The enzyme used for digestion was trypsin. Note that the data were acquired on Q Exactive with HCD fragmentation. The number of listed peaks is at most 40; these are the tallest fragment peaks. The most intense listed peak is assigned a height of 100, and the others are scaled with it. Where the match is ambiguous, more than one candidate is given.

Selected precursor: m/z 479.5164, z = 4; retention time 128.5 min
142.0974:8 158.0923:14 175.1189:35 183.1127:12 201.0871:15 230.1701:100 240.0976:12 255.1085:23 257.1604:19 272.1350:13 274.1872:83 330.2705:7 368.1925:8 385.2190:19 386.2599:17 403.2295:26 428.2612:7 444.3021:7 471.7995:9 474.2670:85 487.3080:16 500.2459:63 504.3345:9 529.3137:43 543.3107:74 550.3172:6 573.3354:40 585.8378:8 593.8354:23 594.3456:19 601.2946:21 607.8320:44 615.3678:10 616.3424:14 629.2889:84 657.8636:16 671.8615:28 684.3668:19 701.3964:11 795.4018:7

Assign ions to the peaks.
175.1189 y1 +R | 274.1872 y2 +V | 403.2295 y3 +E | 474.2670 y4 +A | 573.3354 y5 +V | 701.3964 y6 +Q | 594.3456 y8++ +K[TMT6plex]E | 272.1350 b2 +DR | 385.2190 b3 +L | 500.2459 b4 +D | 629.2889 b5 +E | 543.3107 b7++ +VK[TMT6plex] | 607.8320 b8++ +E | 671.8615 b9++ +Q | 158.0923 y1-NH3 | 257.1604 y2-NH3 | 684.3668 y6-NH3 | 585.8378 y8-NH3++ | 255.1085 b2-NH3 | 368.1925 b3-NH3 | 601.2946 a5 | 201.0871 internal AE | 487.3080 internal K[TMT6plex]E | 615.3678 internal K[TMT6plex]EQ | 230.1701 whole tag

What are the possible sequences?
DRLDEVK[TMT6plex]EQVAEVR
P(correct): 99%

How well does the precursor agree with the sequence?
With a calculated m/z of 479.5166, the error comes to -0.4 ppm.

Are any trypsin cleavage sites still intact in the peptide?
Number missed: 2, directly after R2 and K7.